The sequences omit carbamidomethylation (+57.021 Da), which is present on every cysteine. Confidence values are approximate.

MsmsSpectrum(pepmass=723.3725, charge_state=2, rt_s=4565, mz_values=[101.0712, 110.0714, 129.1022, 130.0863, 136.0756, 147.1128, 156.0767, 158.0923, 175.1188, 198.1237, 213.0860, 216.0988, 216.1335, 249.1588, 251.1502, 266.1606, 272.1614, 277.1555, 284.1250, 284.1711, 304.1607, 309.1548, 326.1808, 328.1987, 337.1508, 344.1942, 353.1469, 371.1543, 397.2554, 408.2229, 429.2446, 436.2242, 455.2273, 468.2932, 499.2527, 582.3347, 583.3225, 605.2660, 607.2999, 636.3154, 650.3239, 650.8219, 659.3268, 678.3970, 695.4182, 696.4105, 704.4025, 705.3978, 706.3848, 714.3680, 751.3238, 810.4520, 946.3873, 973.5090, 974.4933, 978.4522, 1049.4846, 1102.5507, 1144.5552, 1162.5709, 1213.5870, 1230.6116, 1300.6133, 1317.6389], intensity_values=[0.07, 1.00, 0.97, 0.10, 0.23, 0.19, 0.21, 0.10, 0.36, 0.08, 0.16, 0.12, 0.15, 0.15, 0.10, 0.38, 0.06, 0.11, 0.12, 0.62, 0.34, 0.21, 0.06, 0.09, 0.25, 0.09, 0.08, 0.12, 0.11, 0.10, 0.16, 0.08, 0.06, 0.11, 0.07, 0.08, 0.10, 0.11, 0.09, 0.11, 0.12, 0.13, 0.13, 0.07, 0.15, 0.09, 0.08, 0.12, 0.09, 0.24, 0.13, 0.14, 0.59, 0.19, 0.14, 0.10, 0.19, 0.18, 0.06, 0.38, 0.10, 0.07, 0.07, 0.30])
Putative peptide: KSQQ(deam)YDLNALHK
P(correct): 0.99
Elemental formula: C63H100N18O21
Precursor error: -0.4 ppm
Measured neutral mass: 1444.730 Da
Residues whose order the peaks leave open: none
Peak labels:
  101.0712 imm(Q)
  110.0714 imm(H)
  129.1022 y1-18
  130.0863 y1-17
  136.0756 imm(Y)
  147.1128 y1
  198.1237 b2-18
  216.0988 internal SQ
  216.1335 b2
  251.1502 internal LH
  266.1606 y2-18
  284.1711 y2
  326.1808 b3-18
  344.1942 b3
  397.2554 y3
  455.2273 b4-18
  468.2932 y4
  582.3347 y5
  607.2999 y10-17^2
  650.3239 b11^2
  650.8219 b11^2+i
  659.3268 y11^2
  678.3970 y6-17
  695.4182 y6
  714.3680 parent-18^2
  751.3238 b6
  810.4520 y7
  973.5090 y8
  978.4522 b8
  1049.4846 b9
  1102.5507 y9
  1144.5552 b10-18
  1162.5709 b10
  1213.5870 y10-17
  1230.6116 y10
  1300.6133 y11-17
  1317.6389 y11

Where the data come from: The sample material stems from Homo sapiens. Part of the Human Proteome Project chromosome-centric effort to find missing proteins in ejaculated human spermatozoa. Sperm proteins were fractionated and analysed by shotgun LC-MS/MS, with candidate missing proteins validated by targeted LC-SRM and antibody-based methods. Experimental condition: material: ejaculated spermatozoa. The peptides come from proteins digested with trypsin. Fragmentation | HCD.